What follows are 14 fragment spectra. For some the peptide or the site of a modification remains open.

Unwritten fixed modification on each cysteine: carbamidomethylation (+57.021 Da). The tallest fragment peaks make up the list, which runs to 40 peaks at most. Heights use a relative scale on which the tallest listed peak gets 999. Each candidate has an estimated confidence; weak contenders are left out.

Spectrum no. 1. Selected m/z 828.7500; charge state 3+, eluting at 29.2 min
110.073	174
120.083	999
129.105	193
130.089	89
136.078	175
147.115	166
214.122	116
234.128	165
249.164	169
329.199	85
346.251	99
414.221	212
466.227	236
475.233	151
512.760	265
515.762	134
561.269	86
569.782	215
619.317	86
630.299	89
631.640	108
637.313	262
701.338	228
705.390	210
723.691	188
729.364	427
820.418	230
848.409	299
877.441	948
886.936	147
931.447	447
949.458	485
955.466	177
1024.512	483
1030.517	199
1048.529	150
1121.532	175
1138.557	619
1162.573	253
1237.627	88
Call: (ac)-KKLYHSEAFTVNFGDTEEAKK [98%]
Precursor mass error: -2.0 ppm | Bonds covered: 11 of 20 | Organism: Homo sapiens | Residues the ladder does not order: K1-K2, L3-Y4, S6-T10, T16-E18, A19-K20
Interpreted peaks: {"immonium H": 110.07, "immonium F": 120.08, "y1-H2O": 129.11, "y1-NH3": 130.09, "immonium Y": 136.08, "y1": 147.12, "int. VN": 214.12, "y3": 346.25, "int. LYH": 414.22, "y9++": 512.76, "y10-NH3++": 561.27, "y10++": 569.78, "y11++": 619.32, "y6": 705.39, "y19+++": 729.36, "y7": 820.42, "y8": 877.44, "y16++": 886.94, "y17++": 955.47, "y9": 1024.51, "y10-NH3": 1121.53, "y10": 1138.56, "y11": 1237.63}

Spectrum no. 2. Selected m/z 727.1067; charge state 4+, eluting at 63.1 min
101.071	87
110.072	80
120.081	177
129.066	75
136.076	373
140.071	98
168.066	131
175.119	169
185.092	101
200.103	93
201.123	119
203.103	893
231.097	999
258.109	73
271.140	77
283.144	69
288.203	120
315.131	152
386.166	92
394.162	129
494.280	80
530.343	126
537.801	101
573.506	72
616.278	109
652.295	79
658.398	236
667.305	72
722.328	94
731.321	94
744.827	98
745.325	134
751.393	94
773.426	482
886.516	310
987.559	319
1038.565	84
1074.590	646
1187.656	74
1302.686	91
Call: TEYFAQHEQGAAAGAADISTLDQ(deam)KLRL [30%]; else TEYFAQHEQGAAAGAADISTLDQKLRL isolated at M+1 [20%]; else QELERQYREEEELQQEEEQLLR isolated at M+1 [5%]
Interpreted peaks for the leading candidate: {"immonium Q": 101.07, "immonium H": 110.07, "immonium F": 120.08, "int. GA": 129.07, "immonium Y": 136.08, "int. AQ": 200.10, "int. IS": 201.12, "a2": 203.10, "b2": 231.10, "int. EQ": 258.11, "int. GAAA": 271.14, "y2": 288.20, "int. EQG": 315.13, "int. EQGA": 386.17, "b3": 394.16, "y9++": 537.80, "b12++": 667.31, "b14++": 731.32}

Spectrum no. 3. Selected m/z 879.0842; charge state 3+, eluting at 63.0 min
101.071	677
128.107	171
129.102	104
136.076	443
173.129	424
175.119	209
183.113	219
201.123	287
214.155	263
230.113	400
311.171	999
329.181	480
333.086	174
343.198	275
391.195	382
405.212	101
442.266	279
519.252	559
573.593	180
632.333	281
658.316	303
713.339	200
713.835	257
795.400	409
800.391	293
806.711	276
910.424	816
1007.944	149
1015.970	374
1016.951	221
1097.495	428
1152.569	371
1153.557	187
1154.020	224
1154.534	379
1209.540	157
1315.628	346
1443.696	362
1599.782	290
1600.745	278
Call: VTQLYCDGVGVQYKDYIQSERN [90%]
Precursor mass error: -2.9 ppm | Bonds covered: 8 of 21 | Organism: Homo sapiens | Residues the ladder does not order: V1-T2, C6-V9, G10-V11, K14-N22
Interpreted peaks: {"immonium Q": 101.07, "immonium Y": 136.08, "a2": 173.13, "b2-H2O": 183.11, "b2": 201.12, "int. TQ": 230.11, "b3-H2O": 311.17, "b3": 329.18, "int. CDG": 333.09, "int. TQL": 343.20, "int. VQY": 391.20, "int. QLY": 405.21, "b4": 442.27, "y10++": 658.32, "y11-H2O++": 713.34, "y11-NH3++": 713.84, "y13++": 800.39, "y17++": 1015.97, "y18++": 1097.50, "y9": 1152.57, "y20-NH3++": 1209.54, "y10": 1315.63, "y11": 1443.70, "y13": 1599.78}

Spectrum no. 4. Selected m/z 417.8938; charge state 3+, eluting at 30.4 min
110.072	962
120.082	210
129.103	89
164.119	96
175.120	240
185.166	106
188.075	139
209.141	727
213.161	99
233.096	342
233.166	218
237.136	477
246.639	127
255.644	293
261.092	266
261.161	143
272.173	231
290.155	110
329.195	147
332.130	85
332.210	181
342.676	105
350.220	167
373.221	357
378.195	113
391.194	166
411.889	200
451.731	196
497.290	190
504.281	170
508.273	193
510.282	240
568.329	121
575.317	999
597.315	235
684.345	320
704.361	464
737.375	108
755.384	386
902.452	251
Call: HVLFASSHTPR [99%]
Precursor mass error: +6.0 ppm | Bonds covered: 9 of 10 | Organism: Homo sapiens | Residues the ladder does not order: H1-V2
Interpreted peaks: {"immonium H": 110.07, "immonium F": 120.08, "y1": 175.12, "int. VL-CO": 185.17, "a2": 209.14, "int. VL": 213.16, "int. LF-CO": 233.17, "b2": 237.14, "y4-H2O++": 246.64, "y4++": 255.64, "int. LF": 261.16, "y2": 272.17, "y5-H2O++": 290.16, "b3-H2O": 332.21, "y6++": 342.68, "b3": 350.22, "y3": 373.22, "y7++": 378.20, "parent-H2O+++": 411.89, "y8++": 451.73, "b4": 497.29, "y9++": 508.27, "y4": 510.28, "b5": 568.33, "y5": 597.32, "y6": 684.35, "y7-H2O": 737.38, "y7": 755.38, "y8": 902.45}
Probable co-eluting peptide: MEALTDR, charge 2, m/z 418.20; its peaks: b2 261.09, b3 332.13, y3 391.19, y4 504.28, y5 575.32, y6 704.36

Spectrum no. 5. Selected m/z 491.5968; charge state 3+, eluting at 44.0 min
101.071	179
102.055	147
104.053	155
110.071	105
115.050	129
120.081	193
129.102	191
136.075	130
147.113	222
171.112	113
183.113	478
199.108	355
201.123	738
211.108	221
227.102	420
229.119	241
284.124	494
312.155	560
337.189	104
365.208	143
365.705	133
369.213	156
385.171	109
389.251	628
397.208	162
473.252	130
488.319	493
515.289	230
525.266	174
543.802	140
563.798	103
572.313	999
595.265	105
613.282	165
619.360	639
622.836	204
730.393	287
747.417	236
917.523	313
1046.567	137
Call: EVTPEGLQMVKKN [99%]
Precursor mass error: -1.3 ppm | Bonds covered: 9 of 12 | Organism: Homo sapiens | Residues the ladder does not order: E1-V2, K11-N13
Interpreted peaks: {"immonium Q": 101.07, "a1": 102.06, "immonium M": 104.05, "y1-H2O": 115.05, "int. GL": 171.11, "int. TP": 199.11, "a2": 201.12, "b2-H2O": 211.11, "int. PE": 227.10, "b2": 229.12, "int. PEG": 284.12, "b3-H2O": 312.16, "int. TPEG": 385.17, "y3": 389.25, "int. PEGL": 397.21, "y4": 488.32, "int. PEGLQ": 525.27, "y10-NH3++": 563.80, "y10++": 572.31, "b6": 613.28, "y5": 619.36, "y11++": 622.84, "y6-NH3": 730.39, "y6": 747.42, "y8": 917.52, "y9": 1046.57}

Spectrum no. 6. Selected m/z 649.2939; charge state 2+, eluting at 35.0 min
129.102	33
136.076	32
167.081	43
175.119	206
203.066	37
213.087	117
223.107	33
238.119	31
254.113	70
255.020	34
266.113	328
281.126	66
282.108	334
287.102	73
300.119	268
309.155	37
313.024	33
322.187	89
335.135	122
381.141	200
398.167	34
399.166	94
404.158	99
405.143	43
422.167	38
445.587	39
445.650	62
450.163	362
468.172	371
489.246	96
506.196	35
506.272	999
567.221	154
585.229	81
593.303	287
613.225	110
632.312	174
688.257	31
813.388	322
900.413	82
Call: QGPDSYGSPSFR [99%]
Precursor mass error: -0.2 ppm | Bonds covered: 6 of 11 | Organism: Homo sapiens | Residues the ladder does not order: Q1-D4, Y6-G7, P9-S10
Interpreted peaks: {"immonium Y": 136.08, "y1": 175.12, "int. DS": 203.07, "int. PD": 213.09, "b3-NH3": 266.11, "int. PDS-H2O": 282.11, "int. PDS": 300.12, "y2": 322.19, "b4-NH3": 381.14, "b4": 398.17, "b5-NH3": 468.17, "y4-NH3": 489.25, "y4": 506.27, "y5": 593.30, "y6-H2O": 632.31, "b7-NH3": 688.26, "y7": 813.39, "y8": 900.41}

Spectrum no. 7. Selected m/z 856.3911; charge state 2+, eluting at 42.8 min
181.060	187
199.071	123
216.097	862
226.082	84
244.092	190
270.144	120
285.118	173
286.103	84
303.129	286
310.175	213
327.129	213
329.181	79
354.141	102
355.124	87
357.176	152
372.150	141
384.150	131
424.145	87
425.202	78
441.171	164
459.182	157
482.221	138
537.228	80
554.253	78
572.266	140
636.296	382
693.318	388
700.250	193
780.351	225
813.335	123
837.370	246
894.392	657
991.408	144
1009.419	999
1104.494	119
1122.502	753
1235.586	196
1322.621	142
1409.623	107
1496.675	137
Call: SQSSSLLN(deam)GGSGPGGDYK [99%]
Precursor mass error: -1.2 ppm | Bonds covered: 14 of 17 | Organism: Homo sapiens | Residues the ladder does not order: S1-Q2, P13-G14, Y17-K18
Interpreted peaks: {"b2-NH3": 199.07, "b2": 216.10, "b3-H2O": 285.12, "b3-NH3": 286.10, "b3": 303.13, "y2": 310.18, "int. PGGD": 327.13, "b4-H2O": 372.15, "y3": 425.20, "b5-H2O": 459.18, "y4": 482.22, "b6-H2O": 572.27, "y6": 636.30, "y7": 693.32, "y8": 780.35, "y9": 837.37, "y10": 894.39, "y11-H2O": 991.41, "y11": 1009.42, "y12-H2O": 1104.49, "y12": 1122.50, "y13": 1235.59, "y14": 1322.62, "y16": 1496.68}

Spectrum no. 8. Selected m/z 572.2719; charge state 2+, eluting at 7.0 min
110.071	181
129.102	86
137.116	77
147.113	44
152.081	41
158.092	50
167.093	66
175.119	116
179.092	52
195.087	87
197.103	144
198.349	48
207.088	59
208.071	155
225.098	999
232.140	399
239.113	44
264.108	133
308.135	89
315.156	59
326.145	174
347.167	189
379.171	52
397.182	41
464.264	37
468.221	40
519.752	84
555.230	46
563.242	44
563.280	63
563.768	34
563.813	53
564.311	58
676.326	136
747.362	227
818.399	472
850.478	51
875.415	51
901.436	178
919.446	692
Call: SHTAALTDDGR [99%]
Precursor mass error: -2.1 ppm | Bonds covered: 8 of 10 | Organism: Homo sapiens | Residues the ladder does not order: S1-H2, T7-D8
Interpreted peaks: {"immonium H": 110.07, "y1-NH3": 158.09, "y1": 175.12, "a2": 197.10, "b2-H2O": 207.09, "b2": 225.10, "y2": 232.14, "int. HT": 239.11, "b3-H2O": 308.14, "b3": 326.15, "y3": 347.17, "b4-H2O": 379.17, "b4": 397.18, "b5": 468.22, "y10-H2O++": 519.75, "y5": 563.24, "y6": 676.33, "y7": 747.36, "y8": 818.40, "y9-H2O": 901.44, "y9": 919.45}

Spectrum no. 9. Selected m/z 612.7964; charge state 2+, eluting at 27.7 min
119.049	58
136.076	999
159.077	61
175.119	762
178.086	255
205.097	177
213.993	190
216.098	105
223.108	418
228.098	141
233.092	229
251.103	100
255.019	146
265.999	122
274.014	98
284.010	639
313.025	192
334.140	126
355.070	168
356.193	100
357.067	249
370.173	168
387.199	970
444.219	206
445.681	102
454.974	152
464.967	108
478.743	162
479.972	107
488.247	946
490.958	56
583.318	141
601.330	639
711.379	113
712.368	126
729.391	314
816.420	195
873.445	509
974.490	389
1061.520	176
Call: YSTGSQLTPDR [99%]
Precursor mass error: +0.0 ppm | Bonds covered: 9 of 10 | Organism: Homo sapiens | Residues the ladder does not order: P9-D10
Interpreted peaks: {"immonium Y": 136.08, "int. TG": 159.08, "y1": 175.12, "int. SQ": 216.10, "a2": 223.11, "b2-H2O": 233.09, "b2": 251.10, "b3-H2O": 334.14, "y6-H2O++": 356.19, "y3-NH3": 370.17, "y3": 387.20, "y9-H2O++": 478.74, "y4": 488.25, "y5-H2O": 583.32, "y5": 601.33, "y6-H2O": 711.38, "y6-NH3": 712.37, "y6": 729.39, "y7": 816.42, "y8": 873.45, "y9": 974.49, "y10": 1061.52}

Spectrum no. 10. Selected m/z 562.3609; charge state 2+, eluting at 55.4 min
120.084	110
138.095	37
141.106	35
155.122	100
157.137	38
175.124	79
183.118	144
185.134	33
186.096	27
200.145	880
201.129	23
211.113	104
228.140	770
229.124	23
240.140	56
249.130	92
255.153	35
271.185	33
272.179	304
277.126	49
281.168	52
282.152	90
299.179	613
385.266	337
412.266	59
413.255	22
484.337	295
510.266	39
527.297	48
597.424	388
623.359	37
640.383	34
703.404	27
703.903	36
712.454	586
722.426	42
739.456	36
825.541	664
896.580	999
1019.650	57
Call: KVALLDVLPR [60%]; else KRVTRPLPR isolated at M+1 [10%]
Interpreted peaks for the leading candidate: -

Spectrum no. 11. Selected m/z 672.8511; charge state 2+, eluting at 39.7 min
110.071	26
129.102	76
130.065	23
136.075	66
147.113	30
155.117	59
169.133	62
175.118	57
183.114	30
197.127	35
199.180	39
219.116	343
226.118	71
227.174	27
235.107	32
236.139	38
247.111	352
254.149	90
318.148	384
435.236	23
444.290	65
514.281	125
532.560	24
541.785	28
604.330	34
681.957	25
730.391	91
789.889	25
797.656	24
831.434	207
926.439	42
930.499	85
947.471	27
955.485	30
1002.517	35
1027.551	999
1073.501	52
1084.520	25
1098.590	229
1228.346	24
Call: M(ox)VAPVTGNDVGIR [99%]
Precursor mass error: +0.7 ppm | Bonds covered: 7 of 12 | Organism: Homo sapiens | Residues the ladder does not order: M1-V2, G7-D9, V10-I12
Interpreted peaks: {"int. PV-CO": 169.13, "y1": 175.12, "b2-CH4SO": 183.11, "int. PV": 197.13, "a2": 219.12, "b2": 247.11, "b3-CH4SO": 254.15, "b3": 318.15, "y4": 444.29, "y10++": 514.28, "y7": 730.39, "y8": 831.43, "y9": 930.50, "y10": 1027.55, "y11": 1098.59}

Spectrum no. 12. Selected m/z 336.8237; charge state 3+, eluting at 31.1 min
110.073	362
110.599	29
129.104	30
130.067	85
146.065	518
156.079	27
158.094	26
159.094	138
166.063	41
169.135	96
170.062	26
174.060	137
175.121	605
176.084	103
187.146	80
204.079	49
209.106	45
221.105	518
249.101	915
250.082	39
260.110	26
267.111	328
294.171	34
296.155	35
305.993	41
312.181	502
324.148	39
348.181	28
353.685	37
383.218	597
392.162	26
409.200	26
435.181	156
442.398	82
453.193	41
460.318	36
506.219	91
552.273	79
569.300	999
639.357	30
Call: (ac)-MEHWAHR [99%]
Precursor mass error: +9.6 ppm | Bonds covered: 6 of 6 | Organism: Homo sapiens | Residues the ladder does not order: none
Interpreted peaks: {"immonium H": 110.07, "a1": 146.07, "y1-NH3": 158.09, "immonium W": 159.09, "b1": 174.06, "y1": 175.12, "int. AH": 209.11, "int. EH-H2O": 249.10, "int. EH": 267.11, "y2-H2O": 294.17, "int. HW-CO": 296.16, "y2": 312.18, "int. HW": 324.15, "y5++": 353.69, "y3": 383.22, "y6-H2O++": 409.20, "int. EHW-H2O": 435.18, "int. EHW": 453.19, "y4-NH3": 552.27, "y4": 569.30}

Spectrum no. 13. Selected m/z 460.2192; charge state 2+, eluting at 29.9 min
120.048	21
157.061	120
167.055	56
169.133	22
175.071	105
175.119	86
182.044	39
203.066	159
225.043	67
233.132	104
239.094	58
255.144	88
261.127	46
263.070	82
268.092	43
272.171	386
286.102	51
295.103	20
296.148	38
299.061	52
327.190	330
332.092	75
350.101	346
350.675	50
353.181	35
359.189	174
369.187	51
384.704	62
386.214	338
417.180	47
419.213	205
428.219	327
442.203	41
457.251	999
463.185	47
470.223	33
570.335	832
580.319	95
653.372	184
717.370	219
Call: SDM(ox)LANPR [99%]
Precursor mass error: +1.0 ppm | Bonds covered: 6 of 7 | Residues the ladder does not order: S1-D2
Interpreted peaks: {"a2": 175.07, "y1": 175.12, "b2": 203.07, "int. M(ox)L-CO": 233.13, "y2-NH3": 255.14, "int. M(ox)L": 261.13, "int. DM(ox)": 263.07, "y2": 272.17, "b3-CH4SO": 286.10, "y6-CH4SO++": 327.19, "b3-H2O": 332.09, "b3": 350.10, "y6-NH3++": 350.68, "y6++": 359.19, "y3-NH3": 369.19, "y3": 386.21, "parent-CH4SO++": 428.22, "y4": 457.25, "b4": 463.19, "b5-CH4SO": 470.22, "y5": 570.34, "y6-CH4SO": 653.37, "y6": 717.37}

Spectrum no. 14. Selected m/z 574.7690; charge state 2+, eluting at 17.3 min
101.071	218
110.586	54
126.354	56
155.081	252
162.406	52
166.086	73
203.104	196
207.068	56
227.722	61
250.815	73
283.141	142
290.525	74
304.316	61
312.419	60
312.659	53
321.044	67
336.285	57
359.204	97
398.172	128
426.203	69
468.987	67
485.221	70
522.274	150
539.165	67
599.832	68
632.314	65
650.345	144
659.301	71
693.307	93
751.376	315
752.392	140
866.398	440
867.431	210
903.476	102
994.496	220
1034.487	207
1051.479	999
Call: PGQDTQYRPS [99%]
Precursor mass error: -2.0 ppm | Bonds covered: 7 of 9 | Organism: Homo sapiens | Residues the ladder does not order: T5-Q6, P9-S10
Interpreted peaks: {"immonium Q": 101.07, "b2": 155.08, "y2": 203.10, "b3": 283.14, "y3": 359.20, "b4": 398.17, "y4": 522.27, "y5-H2O": 632.31, "y6": 751.38, "y7": 866.40, "y9": 1051.48}

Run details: Source organism: Homo sapiens. The experiment used HCD for fragmentation.